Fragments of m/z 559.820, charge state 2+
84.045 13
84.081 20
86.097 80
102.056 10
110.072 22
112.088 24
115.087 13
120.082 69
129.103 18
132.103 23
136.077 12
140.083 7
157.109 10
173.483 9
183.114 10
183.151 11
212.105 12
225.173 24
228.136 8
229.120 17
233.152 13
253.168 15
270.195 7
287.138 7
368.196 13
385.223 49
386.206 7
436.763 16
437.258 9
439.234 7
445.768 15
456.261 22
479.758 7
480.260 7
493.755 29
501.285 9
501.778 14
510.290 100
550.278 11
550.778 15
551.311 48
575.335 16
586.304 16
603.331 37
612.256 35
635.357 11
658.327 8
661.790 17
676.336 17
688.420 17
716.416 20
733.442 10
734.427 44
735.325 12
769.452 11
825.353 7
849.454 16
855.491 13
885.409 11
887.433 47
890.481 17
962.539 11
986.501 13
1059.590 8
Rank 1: RIDAFLREV (confidence 99%)
Intensity explained: 48%
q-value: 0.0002
Observed mass: 1117.625 Da
Peak labels:
imm. E-18 84.045
imm. L/I 86.097
imm. E 102.056
imm. R-17 112.088
imm. F 120.082
y2-18 229.120
b2-17 253.168
b2 270.195
b3-17 368.196
b3 385.223
y3-17 386.206
b7^2 436.763
b4-17 439.234
b4 456.261
b8^2 501.285
parent-17^2 551.311
a5 575.335
b5-17 586.304
b5 603.331
a6 688.420
b6 716.416
y6 734.427
y7 849.454
b7-17 855.491
y8 962.539

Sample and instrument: The sample under study is from Homo sapiens. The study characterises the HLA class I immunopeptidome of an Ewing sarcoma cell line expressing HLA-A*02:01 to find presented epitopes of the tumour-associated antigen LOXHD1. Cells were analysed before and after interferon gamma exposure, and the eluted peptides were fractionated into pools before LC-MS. The sample: run type: fraction series; strain: SK-N-MC expressing HLA-A*02:01; material: cells; health: Ewing sarcoma; treatment: interferon gamma; dose: 100 IU/mL; time: 24 h; extract: HLA class I peptides (bb7.2 immunoprecipitation); fraction: 4. Take into account that no protease digestion was applied to these peptides. Instrument = Orbitrap Fusion; fragmentation = HCD.